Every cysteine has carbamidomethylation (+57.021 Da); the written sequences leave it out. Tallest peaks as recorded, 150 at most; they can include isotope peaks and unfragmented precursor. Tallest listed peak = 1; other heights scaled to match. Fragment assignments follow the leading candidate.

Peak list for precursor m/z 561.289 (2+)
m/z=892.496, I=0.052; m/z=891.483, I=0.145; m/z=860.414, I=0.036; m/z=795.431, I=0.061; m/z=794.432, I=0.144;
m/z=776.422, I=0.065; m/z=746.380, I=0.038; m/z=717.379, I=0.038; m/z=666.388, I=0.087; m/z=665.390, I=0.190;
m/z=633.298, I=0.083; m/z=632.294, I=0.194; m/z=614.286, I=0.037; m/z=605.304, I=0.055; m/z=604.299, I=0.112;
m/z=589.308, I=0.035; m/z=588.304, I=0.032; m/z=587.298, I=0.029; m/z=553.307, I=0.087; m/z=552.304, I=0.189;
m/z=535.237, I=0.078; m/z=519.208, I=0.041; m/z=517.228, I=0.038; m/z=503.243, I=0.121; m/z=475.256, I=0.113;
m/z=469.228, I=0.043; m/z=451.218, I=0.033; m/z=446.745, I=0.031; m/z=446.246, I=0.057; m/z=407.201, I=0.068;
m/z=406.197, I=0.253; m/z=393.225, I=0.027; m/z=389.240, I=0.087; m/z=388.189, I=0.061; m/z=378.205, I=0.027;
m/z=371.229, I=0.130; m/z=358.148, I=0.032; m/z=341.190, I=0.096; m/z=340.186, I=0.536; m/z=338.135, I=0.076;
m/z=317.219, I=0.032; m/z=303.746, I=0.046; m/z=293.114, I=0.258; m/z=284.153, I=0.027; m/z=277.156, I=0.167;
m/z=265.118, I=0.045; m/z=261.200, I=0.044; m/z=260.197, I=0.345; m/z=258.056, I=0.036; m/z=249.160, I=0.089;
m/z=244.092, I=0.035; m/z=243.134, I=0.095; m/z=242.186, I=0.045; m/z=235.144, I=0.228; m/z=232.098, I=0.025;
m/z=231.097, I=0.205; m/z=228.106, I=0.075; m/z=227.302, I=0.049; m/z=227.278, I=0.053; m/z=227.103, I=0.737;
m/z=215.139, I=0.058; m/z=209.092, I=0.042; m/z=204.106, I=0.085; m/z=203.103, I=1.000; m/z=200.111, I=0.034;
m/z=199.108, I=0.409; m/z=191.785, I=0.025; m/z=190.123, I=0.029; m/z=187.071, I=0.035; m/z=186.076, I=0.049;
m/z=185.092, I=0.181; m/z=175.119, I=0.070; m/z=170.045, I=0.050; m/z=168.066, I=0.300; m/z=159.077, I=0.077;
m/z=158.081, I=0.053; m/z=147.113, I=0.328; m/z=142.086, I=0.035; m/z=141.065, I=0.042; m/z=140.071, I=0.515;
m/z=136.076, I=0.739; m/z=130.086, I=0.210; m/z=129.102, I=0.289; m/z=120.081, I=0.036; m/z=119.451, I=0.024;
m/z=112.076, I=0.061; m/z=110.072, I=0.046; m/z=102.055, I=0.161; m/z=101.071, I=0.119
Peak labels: 147.113 [y1 +K], 260.197 [y2 +I], 389.240 [y3 +E], 552.304 [y4 +Y], 665.390 [y5 +L], 794.432 [y6 +E], 891.483 [y7 +P], 446.246 [y7++], 231.097 [b2 +TE], 129.102 [y1-H2O], 130.086 [y1-NH3], 242.186 [y2-H2O], 371.229 [y3-H2O], 776.422 [y6-H2O], 203.103 [a2], 340.186 [internal PEL], 388.189 [internal ELY-H2O], 406.197 [internal ELY], 469.228 [internal EPEL], 535.237 [internal ELYE], 632.294 [internal PELYE], 102.055 [imm. E], 136.076 [imm. Y], 204.106 [a2 13C], 232.098 [b2 13C], 261.200 [y2 13C], 341.190 [internal PEL 13C], 407.201 [internal ELY 13C], 446.745 [y7++ 13C], 553.307 [y4 13C], 633.298 [internal PELYE 13C], 666.388 [y5 13C], 795.431 [y6 13C]
Proposed sequence: TEPELYEIK
How sure: near certain, 99%
Could also be: none in contention
Modifications: none
Theoretical neutral mass: 1120.5652 Da
Intensity explained: 54%
Neutral mass: 1120.563 Da

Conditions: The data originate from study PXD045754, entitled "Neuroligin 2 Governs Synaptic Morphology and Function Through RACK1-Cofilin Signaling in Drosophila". The biological material was derived from Drosophila melanogaster. Sample details: extract: affinity pull-down. Digestion of the proteins employed trypsin. The instrument was Q Exactive, and the fragmentation method was HCD.